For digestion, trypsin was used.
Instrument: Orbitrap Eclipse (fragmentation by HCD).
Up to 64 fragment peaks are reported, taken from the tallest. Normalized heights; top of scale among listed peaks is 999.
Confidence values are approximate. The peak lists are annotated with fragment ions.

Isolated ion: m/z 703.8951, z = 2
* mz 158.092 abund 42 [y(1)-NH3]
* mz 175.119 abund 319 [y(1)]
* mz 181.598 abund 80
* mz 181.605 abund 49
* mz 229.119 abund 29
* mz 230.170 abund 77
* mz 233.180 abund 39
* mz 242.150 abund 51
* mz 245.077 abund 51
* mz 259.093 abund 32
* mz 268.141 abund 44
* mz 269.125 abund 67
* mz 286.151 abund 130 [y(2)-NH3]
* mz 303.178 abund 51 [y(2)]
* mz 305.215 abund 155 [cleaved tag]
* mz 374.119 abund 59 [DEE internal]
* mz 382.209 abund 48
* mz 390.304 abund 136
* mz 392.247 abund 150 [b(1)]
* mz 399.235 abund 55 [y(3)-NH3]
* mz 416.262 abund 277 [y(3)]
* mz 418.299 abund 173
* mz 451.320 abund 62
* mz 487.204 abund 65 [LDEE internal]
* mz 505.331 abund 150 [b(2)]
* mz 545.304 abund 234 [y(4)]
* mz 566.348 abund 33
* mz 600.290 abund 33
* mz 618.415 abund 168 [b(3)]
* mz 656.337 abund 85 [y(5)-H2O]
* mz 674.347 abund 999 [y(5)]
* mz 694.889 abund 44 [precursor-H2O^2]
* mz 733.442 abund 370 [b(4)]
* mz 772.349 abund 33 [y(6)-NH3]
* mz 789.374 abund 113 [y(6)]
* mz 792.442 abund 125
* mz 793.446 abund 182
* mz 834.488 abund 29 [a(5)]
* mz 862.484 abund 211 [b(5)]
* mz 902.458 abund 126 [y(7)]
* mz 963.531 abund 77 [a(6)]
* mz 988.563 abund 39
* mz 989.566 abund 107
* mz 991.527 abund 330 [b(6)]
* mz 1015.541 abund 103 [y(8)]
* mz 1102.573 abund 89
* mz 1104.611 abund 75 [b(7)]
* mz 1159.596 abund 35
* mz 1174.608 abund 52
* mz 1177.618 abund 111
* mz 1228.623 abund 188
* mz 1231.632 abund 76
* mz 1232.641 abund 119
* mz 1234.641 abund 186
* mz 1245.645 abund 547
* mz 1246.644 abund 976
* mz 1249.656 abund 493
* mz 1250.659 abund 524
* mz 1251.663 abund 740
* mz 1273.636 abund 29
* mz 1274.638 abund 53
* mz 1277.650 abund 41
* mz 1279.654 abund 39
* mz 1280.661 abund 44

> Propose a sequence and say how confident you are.
1) (+304.21)-SILDEELQR (confidence 0.99)

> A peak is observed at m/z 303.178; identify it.
The peak at m/z 303.178 is assigned to y(2), which represents the last 2 residues (QR), charge 1+.

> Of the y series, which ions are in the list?
y1, y2, y3, y4, y5, y6, y7 and y8.

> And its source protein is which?
Plectin (Plec, Q9QXS1), residues 2348 to 2356.

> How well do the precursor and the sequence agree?
The mass error is +1.3 ppm, as the calculated m/z is 703.8942.